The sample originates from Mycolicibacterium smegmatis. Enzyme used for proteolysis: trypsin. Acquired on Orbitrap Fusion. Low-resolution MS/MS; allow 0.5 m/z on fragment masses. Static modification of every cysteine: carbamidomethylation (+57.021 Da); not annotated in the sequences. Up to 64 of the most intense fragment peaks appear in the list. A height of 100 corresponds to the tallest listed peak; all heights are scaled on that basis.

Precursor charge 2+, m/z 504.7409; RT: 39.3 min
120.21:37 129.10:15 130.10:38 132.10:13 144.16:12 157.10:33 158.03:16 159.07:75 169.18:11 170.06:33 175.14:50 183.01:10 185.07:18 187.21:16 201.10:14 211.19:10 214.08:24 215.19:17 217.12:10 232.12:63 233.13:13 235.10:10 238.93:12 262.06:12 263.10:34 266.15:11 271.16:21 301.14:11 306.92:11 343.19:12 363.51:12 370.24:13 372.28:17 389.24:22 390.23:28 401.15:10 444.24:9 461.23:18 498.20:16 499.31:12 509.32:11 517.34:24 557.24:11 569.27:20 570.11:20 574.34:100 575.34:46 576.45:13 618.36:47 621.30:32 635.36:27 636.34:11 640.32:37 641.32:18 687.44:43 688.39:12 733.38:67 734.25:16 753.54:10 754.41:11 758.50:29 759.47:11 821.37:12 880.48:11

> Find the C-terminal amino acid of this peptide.
R = arginine.

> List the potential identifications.
GAFDLDQSR
Reliability: very high, 99%
Also possible: -

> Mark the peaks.
y6+ = 733.38, y1+ = 175.14, y5+ = 618.36, immonium F = 120.21, y1-H2O+ = 157.10, y3+ = 390.23, y6+ isotope = 734.25, b2+ = 129.10, y2+ = 262.06, y7+ = 880.48

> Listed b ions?
b2.

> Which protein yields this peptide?
Imidazolonepropionase (hutI, A0QRN6), residues 203 to 211.